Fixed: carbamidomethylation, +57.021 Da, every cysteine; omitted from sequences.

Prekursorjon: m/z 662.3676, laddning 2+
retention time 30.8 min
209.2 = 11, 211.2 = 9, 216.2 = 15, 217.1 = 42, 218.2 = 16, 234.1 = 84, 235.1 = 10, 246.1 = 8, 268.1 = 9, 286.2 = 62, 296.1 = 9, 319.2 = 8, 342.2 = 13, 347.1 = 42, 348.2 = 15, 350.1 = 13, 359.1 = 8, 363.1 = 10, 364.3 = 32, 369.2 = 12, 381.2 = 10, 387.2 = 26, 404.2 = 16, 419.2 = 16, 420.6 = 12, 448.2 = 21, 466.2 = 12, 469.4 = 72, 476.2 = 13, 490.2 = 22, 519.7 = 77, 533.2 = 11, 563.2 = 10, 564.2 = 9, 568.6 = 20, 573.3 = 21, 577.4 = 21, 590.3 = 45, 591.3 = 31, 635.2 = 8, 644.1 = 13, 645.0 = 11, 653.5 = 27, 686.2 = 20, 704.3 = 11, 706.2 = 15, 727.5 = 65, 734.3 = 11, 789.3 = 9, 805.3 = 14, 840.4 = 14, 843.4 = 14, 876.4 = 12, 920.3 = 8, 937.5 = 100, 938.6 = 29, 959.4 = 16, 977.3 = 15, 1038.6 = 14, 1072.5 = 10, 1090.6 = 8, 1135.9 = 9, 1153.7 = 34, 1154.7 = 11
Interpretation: GIDTPLHAATISK (99%)
Mods: none; Share of listed intensity explained: 71%; Bond coverage: 10 of 12; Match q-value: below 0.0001; Protein match: Tryptophan synthase beta chain (trpB, P07600); Position in protein: 263-275; Neutral mass: 1322.721 Da; Order not fixed by the main ion series: G1-I2, S12-K13
Annotation:
209.2 = 11 <unassigned>, 211.2 = 9 <unassigned>, 216.2 = 15 <y2-H2O>, 217.1 = 42 <y2-NH3>, 218.2 = 16 <unassigned>, 234.1 = 84 <y2>, 235.1 = 10 <unassigned>, 246.1 = 8 <unassigned>, 268.1 = 9 <b3-H2O>, 286.2 = 62 <b3>, 296.1 = 9 <unassigned>, 319.2 = 8 <unassigned>, 342.2 = 13 <unassigned>, 347.1 = 42 <y3>, 348.2 = 15 <unassigned>, 350.1 = 13 <unassigned>, 359.1 = 8 <a4>, 363.1 = 10 <unassigned>, 364.3 = 32 <y7^2+>, 369.2 = 12 <b4-H2O>, 381.2 = 10 <unassigned>, 387.2 = 26 <b4>, 404.2 = 16 <unassigned>, 419.2 = 16 <unassigned>, 420.6 = 12 <unassigned>, 448.2 = 21 <y4>, 466.2 = 12 <b5-H2O>, 469.4 = 72 <y9^2+>, 476.2 = 13 <unassigned>, 490.2 = 22 <unassigned>, 519.7 = 77 <y10^2+>, 533.2 = 11 <unassigned>, 563.2 = 10 <unassigned>, 564.2 = 9 <unassigned>, 568.6 = 20 <unassigned>, 573.3 = 21 <y6-NH3>, 577.4 = 21 <y11^2+>, 590.3 = 45 <y6>, 591.3 = 31 <unassigned>, 635.2 = 8 <unassigned>, 644.1 = 13 <unassigned>, 645.0 = 11 <unassigned>, 653.5 = 27 <precursor-H2O^2+>, 686.2 = 20 <unassigned>, 704.3 = 11 <unassigned>, 706.2 = 15 <unassigned>, 727.5 = 65 <y7>, 734.3 = 11 <b7>, 789.3 = 9 <unassigned>, 805.3 = 14 <b8>, 840.4 = 14 <y8>, 843.4 = 14 <unassigned>, 876.4 = 12 <b9>, 920.3 = 8 <unassigned>, 937.5 = 100 <y9>, 938.6 = 29 <y9 iso1>, 959.4 = 16 <b10-H2O>, 977.3 = 15 <b10>, 1038.6 = 14 <y10>, 1072.5 = 10 <b11-H2O>, 1090.6 = 8 <b11>, 1135.9 = 9 <unassigned>, 1153.7 = 34 <y11>, 1154.7 = 11 <y11 iso1>

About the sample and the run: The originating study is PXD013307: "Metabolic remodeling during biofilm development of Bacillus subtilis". Origin (species): Bacillus subtilis subsp. subtilis NCIB 3610 = ATCC 6051 = DSM 10. Conditions of this sample: strain: NCIB 3610; material: pellicle biofilm cells; time: 28 h. For digestion, trypsin was used. Fragmentation method: HCD. Fragment tolerance: 0.5 m/z.